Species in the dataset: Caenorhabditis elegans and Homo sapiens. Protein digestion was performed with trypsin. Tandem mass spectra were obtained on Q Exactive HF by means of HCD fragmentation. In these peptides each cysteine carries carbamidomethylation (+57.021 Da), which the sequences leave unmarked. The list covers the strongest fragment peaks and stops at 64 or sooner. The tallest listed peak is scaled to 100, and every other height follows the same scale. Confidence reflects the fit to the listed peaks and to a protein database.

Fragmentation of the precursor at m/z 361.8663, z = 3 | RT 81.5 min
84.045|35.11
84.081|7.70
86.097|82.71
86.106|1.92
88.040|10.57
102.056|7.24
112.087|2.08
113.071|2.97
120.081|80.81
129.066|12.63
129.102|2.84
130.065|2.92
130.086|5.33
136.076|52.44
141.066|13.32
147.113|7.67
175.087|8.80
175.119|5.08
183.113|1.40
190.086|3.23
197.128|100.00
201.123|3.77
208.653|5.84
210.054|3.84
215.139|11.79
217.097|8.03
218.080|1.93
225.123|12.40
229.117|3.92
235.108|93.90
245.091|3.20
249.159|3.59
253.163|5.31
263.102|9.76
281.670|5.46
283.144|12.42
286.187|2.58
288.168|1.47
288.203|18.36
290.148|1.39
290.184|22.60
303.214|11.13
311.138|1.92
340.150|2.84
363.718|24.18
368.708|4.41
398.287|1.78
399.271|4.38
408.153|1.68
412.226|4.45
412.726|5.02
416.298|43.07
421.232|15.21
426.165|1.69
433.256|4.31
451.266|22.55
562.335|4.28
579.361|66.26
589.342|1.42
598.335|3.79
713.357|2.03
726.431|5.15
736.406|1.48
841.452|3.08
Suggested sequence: ELDFYLRK
Est. probability: 99%
Alternatives: nothing close
Mods: none
Chemical formula: C51H78N12O14
Calculated monoisotopic mass: 1082.5760 Da
Error: +0.9 ppm
Bond coverage: 6 of 7
Observed mass: 1082.577 Da
Ions assigned:
m/z 235.108: DF-28 internal
m/z 86.097: Imm-L/I
m/z 120.081: Imm-F
m/z 579.361: y4
m/z 136.076: Imm-Y
m/z 416.298: y3
m/z 84.045: Imm-E-18
m/z 363.718: y5^2+
m/z 290.184: y4^2+
m/z 421.232: y6^2+
m/z 283.144: FY-28 internal
m/z 225.123: b2-18
m/z 215.139: a2
m/z 303.214: y2
m/z 88.040: Imm-D
m/z 263.102: DF internal
m/z 84.081: Imm-K-17
m/z 147.113: y1
m/z 102.056: a1
m/z 208.653: y3^2+
m/z 281.670: y4-17^2+
m/z 130.086: y1-17
m/z 726.431: y5
m/z 412.226: y6-18^2+
m/z 399.271: y3-17
m/z 433.256: YLR internal
m/z 562.335: y4-17
m/z 229.117: LD internal
m/z 201.123: LD-28 internal
m/z 841.452: y6
m/z 340.150: b3-18
m/z 129.102: y1-18
m/z 286.187: y2-17
m/z 112.087: Imm-R-17
m/z 311.138: FY internal
m/z 398.287: y3-18
m/z 426.165: DFY internal